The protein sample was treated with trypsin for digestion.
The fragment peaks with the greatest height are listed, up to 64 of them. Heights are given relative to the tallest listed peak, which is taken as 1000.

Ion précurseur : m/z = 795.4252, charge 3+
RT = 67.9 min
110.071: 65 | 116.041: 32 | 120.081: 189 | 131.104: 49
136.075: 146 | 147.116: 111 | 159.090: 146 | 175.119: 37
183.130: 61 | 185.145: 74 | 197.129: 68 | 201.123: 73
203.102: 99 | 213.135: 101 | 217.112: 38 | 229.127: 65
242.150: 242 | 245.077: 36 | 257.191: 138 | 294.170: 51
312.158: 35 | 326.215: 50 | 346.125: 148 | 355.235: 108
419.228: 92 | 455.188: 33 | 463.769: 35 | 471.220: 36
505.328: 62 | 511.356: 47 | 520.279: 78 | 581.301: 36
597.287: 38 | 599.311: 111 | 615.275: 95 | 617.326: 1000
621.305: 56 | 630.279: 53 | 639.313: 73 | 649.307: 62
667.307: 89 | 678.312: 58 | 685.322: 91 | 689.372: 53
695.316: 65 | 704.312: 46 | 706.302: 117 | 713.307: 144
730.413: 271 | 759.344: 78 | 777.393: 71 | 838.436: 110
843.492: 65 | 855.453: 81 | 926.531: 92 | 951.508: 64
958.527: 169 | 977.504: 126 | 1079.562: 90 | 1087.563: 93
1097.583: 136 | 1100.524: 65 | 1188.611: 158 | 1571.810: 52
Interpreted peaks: 419.228 is y_4; 520.279 is y_5; 617.326 is y_6; 730.413 is y_7; 843.492 is y_8; 958.527 is y_9; 1087.563 is y_10; 1188.611 is y_11; 242.150 is b_2; 355.235 is b_3; 855.453 is b_8; 1097.583 is b_10; 599.311 is y_6-18; 838.436 is b_8-17; 951.508 is b_9-17; 1079.562 is b_10-18; 201.123 is int(VT); 245.077 is int(ED); 346.125 is int(TED); 471.220 is int(PTGNT)
Top hit: LQLIDNTGLEVTEDLLPTGNTK (0.99)
Precursor error: +2.3 ppm; Matched intensity: 49%; Bonds covered: 12 of 21; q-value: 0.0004; Neutral mass: 2383.254 Da